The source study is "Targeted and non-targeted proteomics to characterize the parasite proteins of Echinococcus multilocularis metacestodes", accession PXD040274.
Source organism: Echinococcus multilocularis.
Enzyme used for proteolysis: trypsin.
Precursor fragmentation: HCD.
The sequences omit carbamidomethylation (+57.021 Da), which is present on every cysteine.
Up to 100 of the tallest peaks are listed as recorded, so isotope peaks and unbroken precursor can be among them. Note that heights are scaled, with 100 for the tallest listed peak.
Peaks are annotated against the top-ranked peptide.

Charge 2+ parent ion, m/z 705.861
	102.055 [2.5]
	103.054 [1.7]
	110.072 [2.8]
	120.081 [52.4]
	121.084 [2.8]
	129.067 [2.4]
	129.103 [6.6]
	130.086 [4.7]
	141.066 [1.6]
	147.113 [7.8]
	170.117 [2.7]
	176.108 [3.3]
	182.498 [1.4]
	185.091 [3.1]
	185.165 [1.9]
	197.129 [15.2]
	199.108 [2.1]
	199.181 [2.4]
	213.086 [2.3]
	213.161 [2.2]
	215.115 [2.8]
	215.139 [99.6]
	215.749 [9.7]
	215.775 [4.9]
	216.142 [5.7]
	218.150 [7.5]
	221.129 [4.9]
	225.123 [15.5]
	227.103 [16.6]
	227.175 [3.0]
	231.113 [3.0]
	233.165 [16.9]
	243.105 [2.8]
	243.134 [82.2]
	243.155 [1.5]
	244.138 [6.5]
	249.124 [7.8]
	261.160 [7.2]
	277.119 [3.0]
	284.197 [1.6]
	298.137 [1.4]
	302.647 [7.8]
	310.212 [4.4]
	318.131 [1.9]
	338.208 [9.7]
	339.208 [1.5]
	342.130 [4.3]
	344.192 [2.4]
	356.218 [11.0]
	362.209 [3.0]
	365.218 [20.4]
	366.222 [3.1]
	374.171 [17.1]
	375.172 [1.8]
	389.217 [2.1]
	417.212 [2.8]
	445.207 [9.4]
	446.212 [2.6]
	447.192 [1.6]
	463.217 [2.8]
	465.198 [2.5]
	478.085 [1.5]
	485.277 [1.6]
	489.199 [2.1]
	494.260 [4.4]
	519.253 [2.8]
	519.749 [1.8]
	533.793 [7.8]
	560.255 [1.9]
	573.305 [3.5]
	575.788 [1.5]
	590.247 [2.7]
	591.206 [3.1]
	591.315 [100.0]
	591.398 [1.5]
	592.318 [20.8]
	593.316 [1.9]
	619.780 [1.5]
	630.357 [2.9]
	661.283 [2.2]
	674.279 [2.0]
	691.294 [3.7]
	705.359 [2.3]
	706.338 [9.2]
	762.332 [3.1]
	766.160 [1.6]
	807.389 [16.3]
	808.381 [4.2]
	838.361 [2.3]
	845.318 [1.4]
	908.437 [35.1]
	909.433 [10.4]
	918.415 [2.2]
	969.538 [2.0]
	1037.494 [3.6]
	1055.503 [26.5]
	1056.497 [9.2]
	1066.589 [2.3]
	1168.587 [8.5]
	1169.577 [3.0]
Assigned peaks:
147.11: y1 +K
218.15: y2 +A
365.22: y3 +F
494.26: y4 +E
591.32: y5 +P
807.39: y7 +TD
908.44: y8 +T
1055.50: y9 +F
1168.59: y10 +L
243.13: b2 +EL
356.22: b3 +L
129.10: y1-18
130.09: y1-17
573.31: y5-18
1037.49: y9-18
519.25: y9-18^2
575.79: y10-18^2
225.12: b2-18
338.21: b3-18
485.28: b4-18
102.06: a1
215.14: a2
185.09: int. DP-28
199.11: int. PE-28
199.18: int. LL-28
213.09: int. DP
221.13: int. FT-28
227.10: int. PE
227.18: int. LL
231.11: int. FT-18
233.17: int. LF-28
249.12: int. FT
261.16: int. LF
277.12: int. EF
318.13: int. TTD
342.13: int. DPE
362.21: int. LFT
374.17: int. PEF
445.21: int. PEFA
465.20: int. FTTD
489.20: int. DPEF
120.08: immonium F
121.08: immonium F 13C
216.14: a2 13C
244.14: b2 13C
339.21: b3-18 13C
366.22: y3 13C
375.17: int. PEF 13C
446.21: int. PEFA 13C
592.32: y5 13C
593.32: y5 13C2
909.43: y8 13C
Candidate: ELLFTTDPEFAK (0.99)
Calculated monoisotopic mass: 1409.7078 Da
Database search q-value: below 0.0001
Neutral mass: 1409.707 Da
Order taken from the database: E1-L2, T6-D7